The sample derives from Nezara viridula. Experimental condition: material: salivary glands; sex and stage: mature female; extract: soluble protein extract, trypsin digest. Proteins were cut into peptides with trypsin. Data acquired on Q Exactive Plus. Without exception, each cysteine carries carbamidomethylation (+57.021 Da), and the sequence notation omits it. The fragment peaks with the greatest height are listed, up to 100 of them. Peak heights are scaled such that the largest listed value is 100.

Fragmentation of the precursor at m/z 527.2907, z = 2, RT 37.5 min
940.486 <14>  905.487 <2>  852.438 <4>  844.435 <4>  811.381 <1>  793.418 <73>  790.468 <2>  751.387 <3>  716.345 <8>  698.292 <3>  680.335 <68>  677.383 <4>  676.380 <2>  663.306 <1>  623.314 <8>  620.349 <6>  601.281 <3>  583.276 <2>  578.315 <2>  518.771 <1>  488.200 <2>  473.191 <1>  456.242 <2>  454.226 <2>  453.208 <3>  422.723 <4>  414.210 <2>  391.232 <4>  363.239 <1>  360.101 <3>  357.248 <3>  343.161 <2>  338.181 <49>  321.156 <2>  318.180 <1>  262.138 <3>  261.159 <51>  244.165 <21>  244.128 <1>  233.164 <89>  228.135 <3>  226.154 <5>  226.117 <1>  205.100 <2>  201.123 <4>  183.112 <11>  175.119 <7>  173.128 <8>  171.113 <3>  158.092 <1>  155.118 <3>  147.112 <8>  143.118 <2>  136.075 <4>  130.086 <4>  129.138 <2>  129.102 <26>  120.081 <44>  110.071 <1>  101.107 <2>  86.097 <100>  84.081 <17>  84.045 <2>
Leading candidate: IFIGGLDYR
Reliability: favoured, 65%
Competing matches: LFIGGLDYR (outside chance, 35%)
What each peak is, taking the likeliest candidate:
immonium L/I	86.097
immonium F	120.081
immonium Y	136.075
IG-CO internal	143.118
y1-NH3	158.092
IG internal	171.113
y1	175.119
IGG internal	228.135
a2	233.164
b2	261.159
FIG internal	318.180
y2-NH3	321.156
y2	338.181
GGLD internal	343.161
y3	453.208
precursor-NH3++	518.771
y5	623.314
y6-NH3	663.306
y6	680.335
y7	793.418
y8	940.486